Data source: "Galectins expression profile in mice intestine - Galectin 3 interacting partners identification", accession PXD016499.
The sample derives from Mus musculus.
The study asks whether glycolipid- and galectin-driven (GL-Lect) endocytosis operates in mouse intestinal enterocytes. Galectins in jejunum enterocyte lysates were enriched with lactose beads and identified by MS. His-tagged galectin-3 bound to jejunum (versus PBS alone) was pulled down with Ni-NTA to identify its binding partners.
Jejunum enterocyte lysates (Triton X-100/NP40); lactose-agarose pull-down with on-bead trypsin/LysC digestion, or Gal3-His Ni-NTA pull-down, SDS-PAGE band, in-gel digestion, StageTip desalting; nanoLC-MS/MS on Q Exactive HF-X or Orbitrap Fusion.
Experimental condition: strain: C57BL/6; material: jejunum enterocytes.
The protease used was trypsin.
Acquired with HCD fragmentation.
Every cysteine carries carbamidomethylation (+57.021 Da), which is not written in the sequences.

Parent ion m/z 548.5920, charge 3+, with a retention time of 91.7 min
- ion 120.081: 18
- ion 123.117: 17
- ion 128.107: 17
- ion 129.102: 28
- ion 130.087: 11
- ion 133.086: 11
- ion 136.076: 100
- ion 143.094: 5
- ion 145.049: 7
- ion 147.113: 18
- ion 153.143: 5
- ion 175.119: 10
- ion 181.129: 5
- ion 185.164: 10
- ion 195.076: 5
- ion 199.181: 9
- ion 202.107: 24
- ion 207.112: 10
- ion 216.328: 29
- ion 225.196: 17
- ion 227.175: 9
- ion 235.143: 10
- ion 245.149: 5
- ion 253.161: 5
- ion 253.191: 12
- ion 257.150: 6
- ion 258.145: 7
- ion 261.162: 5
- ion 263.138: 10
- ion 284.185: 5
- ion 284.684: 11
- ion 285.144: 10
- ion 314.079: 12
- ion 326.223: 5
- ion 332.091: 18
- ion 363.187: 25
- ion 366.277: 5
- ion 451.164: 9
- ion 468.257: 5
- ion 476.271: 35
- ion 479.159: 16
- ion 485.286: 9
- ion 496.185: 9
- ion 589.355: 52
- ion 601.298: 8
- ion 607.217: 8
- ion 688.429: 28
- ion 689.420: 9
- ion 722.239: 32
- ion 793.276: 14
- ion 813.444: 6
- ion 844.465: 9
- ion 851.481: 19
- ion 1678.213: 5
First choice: (+42.01)-CEFQDAYVLLSEK
Certainty: 0.90
Formula: C73H110N16O25S; Calculated mass: 1642.7549 Da; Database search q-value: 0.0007; From protein: 60 kDa heat shock protein, mitochondrial (Hspd1, P63038); Residues: 237-249; Organism: Mus musculus
Peak assignments: 147.113 (y1), 363.187 (y3), 476.271 (y4), 589.355 (y5), 688.429 (y6), 851.481 (y7), 332.091 (b2), 479.159 (b3), 607.217 (b4), 722.239 (b5), 793.276 (b6), 129.102 (y1-H2O), 130.087 (y1-NH3), 258.145 (y2-H2O), 314.079 (b2-H2O), 451.164 (a3), 199.181 (int LL-CO), 227.175 (int LL), 235.143 (int YV-CO), 263.138 (int YV), 120.081 (imm F), 136.076 (imm Y)